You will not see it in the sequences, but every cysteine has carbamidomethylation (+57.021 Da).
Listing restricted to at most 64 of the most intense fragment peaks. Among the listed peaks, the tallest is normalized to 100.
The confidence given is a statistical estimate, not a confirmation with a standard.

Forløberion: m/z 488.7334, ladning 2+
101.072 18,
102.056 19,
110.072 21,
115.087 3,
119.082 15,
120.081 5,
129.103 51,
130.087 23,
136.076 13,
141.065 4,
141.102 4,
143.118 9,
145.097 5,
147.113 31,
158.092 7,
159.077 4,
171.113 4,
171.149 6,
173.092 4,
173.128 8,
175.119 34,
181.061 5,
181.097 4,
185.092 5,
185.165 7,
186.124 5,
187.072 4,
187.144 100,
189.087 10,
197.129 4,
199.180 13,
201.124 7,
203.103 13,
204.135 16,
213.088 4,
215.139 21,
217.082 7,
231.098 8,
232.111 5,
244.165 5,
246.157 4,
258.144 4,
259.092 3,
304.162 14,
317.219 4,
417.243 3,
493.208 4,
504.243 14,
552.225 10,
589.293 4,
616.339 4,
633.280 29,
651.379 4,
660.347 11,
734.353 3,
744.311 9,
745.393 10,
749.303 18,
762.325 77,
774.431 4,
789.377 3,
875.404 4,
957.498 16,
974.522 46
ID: TLEEAEER 99%
Mods: none; Elemental formula: C39H65N11O18; Calculated mass: 975.4509 Da; Precursor error: +1.4 ppm; Intensity explained: 40%; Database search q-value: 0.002; Observed mass: 975.452 Da; Residues the ladder does not order: A5-E6
Interpreted peaks:
| m/z | ion |
|---|---|
| 102.056 | imm(E) |
| 158.092 | y1-17 |
| 175.119 | y1 |
| 187.144 | a2 |
| 197.129 | b2-18 |
| 215.139 | b2 |
| 304.162 | y2 |
| 504.243 | y4 |
| 633.280 | y5 |
| 744.311 | y6-18 |
| 762.325 | y6 |
| 875.404 | y7 |

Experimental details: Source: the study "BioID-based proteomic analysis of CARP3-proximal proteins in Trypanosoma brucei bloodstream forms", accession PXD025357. The sample under study is from Trypanosoma brucei. The peptides result from digestion with trypsin. The measurements were made on Q Exactive. These are deconvoluted peaks, so an ion of higher charge, the precursor included, can appear at its 1+ m/z.